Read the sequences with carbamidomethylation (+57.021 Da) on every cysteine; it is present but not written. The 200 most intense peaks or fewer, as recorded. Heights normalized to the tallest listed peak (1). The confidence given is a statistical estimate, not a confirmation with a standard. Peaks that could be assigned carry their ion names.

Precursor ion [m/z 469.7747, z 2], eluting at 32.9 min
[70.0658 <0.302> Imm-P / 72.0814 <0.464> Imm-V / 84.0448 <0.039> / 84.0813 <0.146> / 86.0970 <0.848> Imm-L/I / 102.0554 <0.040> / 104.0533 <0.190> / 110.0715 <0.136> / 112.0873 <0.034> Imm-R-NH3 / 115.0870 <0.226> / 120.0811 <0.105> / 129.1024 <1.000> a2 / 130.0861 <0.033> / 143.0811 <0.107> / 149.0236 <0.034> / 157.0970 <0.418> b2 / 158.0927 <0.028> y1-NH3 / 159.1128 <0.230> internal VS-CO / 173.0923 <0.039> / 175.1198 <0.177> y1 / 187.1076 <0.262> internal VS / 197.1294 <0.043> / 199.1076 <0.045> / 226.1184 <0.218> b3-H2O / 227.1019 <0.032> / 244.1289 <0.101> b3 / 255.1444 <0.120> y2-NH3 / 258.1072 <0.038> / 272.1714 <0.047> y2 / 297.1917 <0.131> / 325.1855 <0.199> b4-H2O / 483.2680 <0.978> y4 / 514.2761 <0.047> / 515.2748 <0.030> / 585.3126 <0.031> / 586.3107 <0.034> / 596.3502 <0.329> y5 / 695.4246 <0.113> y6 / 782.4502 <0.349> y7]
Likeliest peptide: GVSVIPNPR (firm)
Formula: C41H71N13O12
Precursor mass error: +0.4 ppm
Cleavages seen: 6 of 8
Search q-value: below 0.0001
Source protein: RimK family alpha-L-glutamate ligase (NMQ05_08345, A0ACD4BB04)
Observed mass: 937.535 Da

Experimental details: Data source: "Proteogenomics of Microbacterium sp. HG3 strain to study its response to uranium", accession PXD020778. The sample was prepared from Microbacterium sp. Sample conditions: strain: HG3. Protease: trypsin. Source instrument: Q Exactive HF.